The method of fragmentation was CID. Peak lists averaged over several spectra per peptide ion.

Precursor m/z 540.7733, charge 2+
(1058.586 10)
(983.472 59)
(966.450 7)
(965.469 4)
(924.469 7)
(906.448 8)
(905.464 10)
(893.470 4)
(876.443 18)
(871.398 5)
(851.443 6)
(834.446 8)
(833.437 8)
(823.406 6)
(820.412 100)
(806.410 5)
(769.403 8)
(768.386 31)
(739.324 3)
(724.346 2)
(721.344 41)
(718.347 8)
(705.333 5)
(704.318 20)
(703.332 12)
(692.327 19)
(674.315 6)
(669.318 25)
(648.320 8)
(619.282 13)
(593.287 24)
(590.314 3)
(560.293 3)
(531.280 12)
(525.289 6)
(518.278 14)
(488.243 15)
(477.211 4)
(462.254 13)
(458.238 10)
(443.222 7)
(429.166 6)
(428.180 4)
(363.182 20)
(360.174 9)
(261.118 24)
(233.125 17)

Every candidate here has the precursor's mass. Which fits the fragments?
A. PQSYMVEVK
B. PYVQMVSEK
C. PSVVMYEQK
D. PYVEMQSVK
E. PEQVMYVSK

Result: B, PYVQMVSEK. The matched b and y ions number 2 for A, 9 for B, 1 for C, 4 for D and 1 for E.

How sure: 0.99
Ion assignments:
363.182 → y3
593.287 → y5
721.344 → y6
820.412 → y7
983.472 → y8
261.118 → b2
488.243 → b4
619.282 → b5
718.347 → b6
703.332 → y6-H2O
704.318 → y6-NH3
965.469 → y8-H2O
966.450 → y8-NH3
233.125 → a2
458.238 → int. VQMV
705.333 → y6-NH3 M+1